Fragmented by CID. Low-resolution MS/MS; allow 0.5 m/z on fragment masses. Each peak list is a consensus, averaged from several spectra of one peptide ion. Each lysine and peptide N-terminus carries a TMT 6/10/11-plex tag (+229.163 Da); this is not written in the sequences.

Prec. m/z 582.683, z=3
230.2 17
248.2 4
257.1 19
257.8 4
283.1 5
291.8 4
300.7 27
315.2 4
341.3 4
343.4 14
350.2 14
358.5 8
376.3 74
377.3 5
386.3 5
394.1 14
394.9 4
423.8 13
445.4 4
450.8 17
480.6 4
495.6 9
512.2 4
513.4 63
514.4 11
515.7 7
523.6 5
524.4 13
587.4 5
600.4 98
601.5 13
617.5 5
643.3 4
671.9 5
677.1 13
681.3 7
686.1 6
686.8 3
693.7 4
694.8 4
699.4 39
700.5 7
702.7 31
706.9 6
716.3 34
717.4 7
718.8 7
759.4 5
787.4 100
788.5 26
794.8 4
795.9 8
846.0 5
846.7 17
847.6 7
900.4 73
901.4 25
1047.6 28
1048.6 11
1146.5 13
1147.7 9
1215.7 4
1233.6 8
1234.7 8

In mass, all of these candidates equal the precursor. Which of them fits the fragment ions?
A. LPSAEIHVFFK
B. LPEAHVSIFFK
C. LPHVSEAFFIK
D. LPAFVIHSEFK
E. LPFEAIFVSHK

Option: E; peptide: LPFEAIFVSHK.

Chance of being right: 99%
Interpreted peaks: 257.1 y2++, 300.7 y3++, 343.4 b1, 350.2 y4++, 376.3 y1, 377.3 y1 isotope, 394.1 b5++, 423.8 y5++, 450.8 b6++, 480.6 y6++, 513.4 y2, 514.4 y2 isotope, 524.4 b7++, 587.4 b3, 600.4 y3, 601.5 y3 isotope, 617.5 b9++, 677.1 b10-H2O++, 686.1 b10++, 699.4 y4, 700.5 y4 isotope, 702.7 y10++, 716.3 b4, 717.4 b4 isotope, 787.4 b5, 788.5 b5 isotope, 846.7 y5, 847.6 y5 isotope, 900.4 b6, 901.4 b6 isotope, 1047.6 b7, 1048.6 b7 isotope, 1146.5 b8, 1215.7 b9-H2O, 1233.6 b9, 1234.7 b9 isotope